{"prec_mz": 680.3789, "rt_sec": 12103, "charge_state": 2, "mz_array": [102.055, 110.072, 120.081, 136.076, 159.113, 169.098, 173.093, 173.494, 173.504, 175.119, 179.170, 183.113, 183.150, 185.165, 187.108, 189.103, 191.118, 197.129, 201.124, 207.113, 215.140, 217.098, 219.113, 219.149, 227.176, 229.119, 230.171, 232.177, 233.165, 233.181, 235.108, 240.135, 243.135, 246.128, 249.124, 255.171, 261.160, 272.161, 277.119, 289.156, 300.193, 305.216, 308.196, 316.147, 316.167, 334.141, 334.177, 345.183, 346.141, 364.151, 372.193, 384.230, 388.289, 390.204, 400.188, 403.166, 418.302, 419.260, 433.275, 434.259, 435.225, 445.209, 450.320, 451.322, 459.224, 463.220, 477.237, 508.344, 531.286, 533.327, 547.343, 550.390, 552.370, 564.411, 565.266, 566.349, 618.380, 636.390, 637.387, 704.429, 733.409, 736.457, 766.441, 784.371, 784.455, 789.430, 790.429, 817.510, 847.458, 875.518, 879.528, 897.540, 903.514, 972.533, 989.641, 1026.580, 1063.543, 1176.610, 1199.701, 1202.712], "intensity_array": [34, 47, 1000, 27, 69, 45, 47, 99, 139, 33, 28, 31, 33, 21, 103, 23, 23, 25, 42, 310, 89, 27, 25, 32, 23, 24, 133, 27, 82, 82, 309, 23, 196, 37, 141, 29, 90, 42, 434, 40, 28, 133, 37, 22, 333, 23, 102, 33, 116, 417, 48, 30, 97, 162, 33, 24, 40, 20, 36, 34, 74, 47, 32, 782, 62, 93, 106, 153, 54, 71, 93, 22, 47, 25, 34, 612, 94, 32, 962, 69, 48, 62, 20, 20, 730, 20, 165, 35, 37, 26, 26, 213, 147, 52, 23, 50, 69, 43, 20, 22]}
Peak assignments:
mz,ion
451.322,y1 +K(+304.21)
566.349,y2 +D
637.387,y3 +A
784.455,y4 +F
897.540,y5 +L
1026.580,y6 +E
187.108,b2 +VS
334.177,b3 +F
463.220,b4 +E
766.441,y4-18
879.528,y5-18
169.098,b2-18
316.167,b3-18
445.209,b4-18
159.113,a2
435.225,a4
191.118,int. FA-28
207.113,int. SF-28
215.140,int. EL-28
217.098,int. SF-18
219.113,int. FA
233.165,int. LF-28
235.108,int. SF
243.135,int. EL
249.124,int. FE-28
261.160,int. LF
277.119,int. FE
334.141,int. FAD
346.141,int. SFE-18
364.151,int. SFE
372.193,int. FEL-18
390.204,int. FEL
477.237,int. SFEL
102.055,imm(E)
120.081,imm(F)
305.216,intact tag
Plausible peptides:
1. VSFELFADK(+304.21) (0.99)
Modified residues: a TMTpro tag on K9
Formula: C58[13C]7H99N11[15N]2O18
Calculated monoisotopic mass: 1358.7407 Da
Backbone bonds with an ion: 7 of 8
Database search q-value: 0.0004

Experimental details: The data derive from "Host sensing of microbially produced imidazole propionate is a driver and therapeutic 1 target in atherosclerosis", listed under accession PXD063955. The sample derives from Mus musculus. enzyme=trypsin. Acquisition details: instrument Orbitrap Fusion, fragmentation HCD.